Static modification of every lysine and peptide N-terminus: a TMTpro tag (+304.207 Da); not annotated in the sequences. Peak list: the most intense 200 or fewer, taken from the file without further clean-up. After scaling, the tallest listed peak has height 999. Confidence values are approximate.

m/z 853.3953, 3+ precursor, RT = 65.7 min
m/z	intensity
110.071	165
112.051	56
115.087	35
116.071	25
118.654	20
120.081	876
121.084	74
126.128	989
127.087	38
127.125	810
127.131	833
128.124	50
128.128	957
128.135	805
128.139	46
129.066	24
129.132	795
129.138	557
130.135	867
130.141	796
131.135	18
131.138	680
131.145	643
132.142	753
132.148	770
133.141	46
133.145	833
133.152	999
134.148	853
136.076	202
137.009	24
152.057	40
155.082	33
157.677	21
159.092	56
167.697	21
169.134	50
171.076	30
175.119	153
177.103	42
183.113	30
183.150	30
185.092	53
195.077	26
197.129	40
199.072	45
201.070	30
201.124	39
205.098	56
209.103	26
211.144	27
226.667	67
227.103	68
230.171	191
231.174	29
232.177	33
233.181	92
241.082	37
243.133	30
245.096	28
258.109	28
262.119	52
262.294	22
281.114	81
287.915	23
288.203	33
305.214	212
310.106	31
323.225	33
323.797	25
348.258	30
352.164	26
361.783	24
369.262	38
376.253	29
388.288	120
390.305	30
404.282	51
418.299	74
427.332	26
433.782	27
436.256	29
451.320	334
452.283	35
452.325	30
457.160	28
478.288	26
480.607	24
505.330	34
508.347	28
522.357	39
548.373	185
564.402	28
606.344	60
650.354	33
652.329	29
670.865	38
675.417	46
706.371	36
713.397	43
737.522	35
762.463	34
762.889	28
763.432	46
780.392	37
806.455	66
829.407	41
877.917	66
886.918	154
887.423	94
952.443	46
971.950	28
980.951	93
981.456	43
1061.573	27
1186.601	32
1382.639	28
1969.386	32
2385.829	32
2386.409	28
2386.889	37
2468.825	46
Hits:
  KEESEESDDDMGFGLFD, 0.99
Elemental formula: C97[13C]14H166N20[15N]4O42S
Precursor mass error: -0.9 ppm
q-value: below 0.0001
Precursor neutral mass: 2557.164 Da
Order not fixed by the main ion series: E3-E5, S7-D9, F13-L15, F16-D17
What each peak is: imm F 120.081; imm F isotope 121.084; tag reporter 126.128; tag reporter 127.125; tag reporter 127.131; tag reporter 128.124; tag reporter 128.128; tag reporter 128.135; tag reporter 128.139; tag reporter 129.132; tag reporter 129.138; tag reporter 130.135; tag reporter 130.141; tag reporter 131.135; tag reporter 131.138; tag reporter 131.145; tag reporter 132.142; tag reporter 132.148; tag reporter 133.141; tag reporter 133.145; tag reporter 133.152; tag reporter 134.148; int(GFG) 262.119; y2 281.114; cleaved tag 305.214; b1++ 369.262; b2++ 433.782; b5++ 606.344; b6++ 670.865; b1 737.522; b8-H2O++ 762.889; b9++ 829.407; b10-H2O++ 877.917; b10++ 886.918; b10++ isotope 887.423; b11++ 952.443; b12-H2O++ 971.950; b12++ 980.951; b12++ isotope 981.456

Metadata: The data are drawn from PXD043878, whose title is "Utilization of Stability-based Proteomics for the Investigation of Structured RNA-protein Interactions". The sample was sourced from Homo sapiens. Experimental condition: strain: LNCaP; material: nuclear lysate. Proteolysis was carried out with trypsin. The peptide ions were fragmented by HCD; the mass spectrometer was Orbitrap Exploris 480.